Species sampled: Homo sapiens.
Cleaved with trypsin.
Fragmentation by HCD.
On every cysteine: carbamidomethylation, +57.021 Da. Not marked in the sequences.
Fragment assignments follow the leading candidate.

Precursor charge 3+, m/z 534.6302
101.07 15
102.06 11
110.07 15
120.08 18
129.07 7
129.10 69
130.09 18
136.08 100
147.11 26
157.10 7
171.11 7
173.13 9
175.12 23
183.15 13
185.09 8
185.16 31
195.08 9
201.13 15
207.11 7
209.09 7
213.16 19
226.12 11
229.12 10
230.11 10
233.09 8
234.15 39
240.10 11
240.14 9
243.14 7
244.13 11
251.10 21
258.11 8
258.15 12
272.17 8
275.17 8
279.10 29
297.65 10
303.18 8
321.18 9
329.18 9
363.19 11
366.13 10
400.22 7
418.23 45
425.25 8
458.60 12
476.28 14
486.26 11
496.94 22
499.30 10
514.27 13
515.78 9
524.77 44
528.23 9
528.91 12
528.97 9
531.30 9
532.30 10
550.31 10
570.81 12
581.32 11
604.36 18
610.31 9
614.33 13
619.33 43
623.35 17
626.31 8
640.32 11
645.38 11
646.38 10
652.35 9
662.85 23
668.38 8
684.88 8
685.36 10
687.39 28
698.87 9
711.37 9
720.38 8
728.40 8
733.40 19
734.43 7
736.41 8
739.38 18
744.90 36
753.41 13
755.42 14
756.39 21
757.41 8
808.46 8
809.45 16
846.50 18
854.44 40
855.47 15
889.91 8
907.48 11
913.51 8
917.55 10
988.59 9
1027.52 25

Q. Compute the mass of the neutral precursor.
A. The m/z less the proton mass (1.00728), all multiplied by 3, is 1600.869 Da.

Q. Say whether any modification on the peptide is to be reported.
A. No modifications to list.

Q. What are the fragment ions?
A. {"y1": 147.11, "y2": 234.15, "y3": 363.19, "y4": 476.28, "y5": 604.36, "y6": 733.40, "y7": 846.50, "y11++": 623.35, "y12++": 687.39, "y12+++": 458.60, "y13++": 744.90, "y13+++": 496.94, "b2": 229.12, "b4": 486.26, "b6": 685.36, "b7": 756.39, "b12++": 684.88, "b13++": 728.40, "y1-H2O": 129.10, "y1-NH3": 130.09, "y10-NH3++": 550.31, "y11-H2O++": 614.33, "b7-NH3": 739.38, "a2": 201.13, "immonium Q": 101.07, "immonium E": 102.06}

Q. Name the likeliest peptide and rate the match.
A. LDKEQAALEKIESK
How sure: almost certain, 99%
Competing matches: none found